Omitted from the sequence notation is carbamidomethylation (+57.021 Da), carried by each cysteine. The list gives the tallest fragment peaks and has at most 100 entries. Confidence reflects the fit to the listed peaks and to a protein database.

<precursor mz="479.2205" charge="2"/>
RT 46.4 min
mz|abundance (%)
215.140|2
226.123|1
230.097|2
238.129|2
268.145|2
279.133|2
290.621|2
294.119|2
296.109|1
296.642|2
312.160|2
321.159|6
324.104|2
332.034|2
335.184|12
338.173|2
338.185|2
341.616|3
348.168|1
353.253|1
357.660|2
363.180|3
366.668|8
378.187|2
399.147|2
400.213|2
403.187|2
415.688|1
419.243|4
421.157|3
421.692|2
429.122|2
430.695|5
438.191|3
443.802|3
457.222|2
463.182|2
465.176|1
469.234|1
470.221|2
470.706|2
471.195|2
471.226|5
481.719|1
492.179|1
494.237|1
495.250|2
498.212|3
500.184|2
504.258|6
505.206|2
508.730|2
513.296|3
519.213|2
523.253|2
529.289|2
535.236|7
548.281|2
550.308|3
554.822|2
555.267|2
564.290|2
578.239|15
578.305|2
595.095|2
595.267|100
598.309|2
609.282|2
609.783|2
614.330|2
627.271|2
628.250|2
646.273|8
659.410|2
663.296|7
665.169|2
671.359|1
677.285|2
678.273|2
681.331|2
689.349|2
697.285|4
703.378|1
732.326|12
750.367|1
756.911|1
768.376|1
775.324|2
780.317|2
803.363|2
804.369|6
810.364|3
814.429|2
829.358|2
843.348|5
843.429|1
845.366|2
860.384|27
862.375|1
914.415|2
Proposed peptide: PGAHPCYR
Estimated confidence: confident
Elemental formula: C41H60N14O11S
Mass error: -2.3 ppm
Explained intensity: 54%
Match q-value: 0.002
Precursor neutral mass: 956.426 Da
Peptide ends: one end was not made by the enzyme
What each peak is:
* 296.109 = int CY-CO
* 321.159 = y2-NH3
* 324.104 = int CY
* 335.184 = a4
* 338.185 = y2
* 363.180 = b4
* 366.668 = y5²⁺
* 421.157 = int PCY
* 430.695 = y7²⁺
* 470.221 = prec-H2O²⁺
* 470.706 = prec-NH3²⁺
* 498.212 = y3
* 578.239 = y4-NH3
* 595.267 = y4
* 732.326 = y5
* 803.363 = y6
* 843.348 = y7-NH3
* 860.384 = y7

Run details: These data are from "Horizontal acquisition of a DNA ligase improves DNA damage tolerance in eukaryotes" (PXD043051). Organism(s): Adineta vaga. Experimental condition: material: whole animal soluble protein extract. The peptides result from digestion with trypsin. The experiment used timsTOF Pro as its mass spectrometer.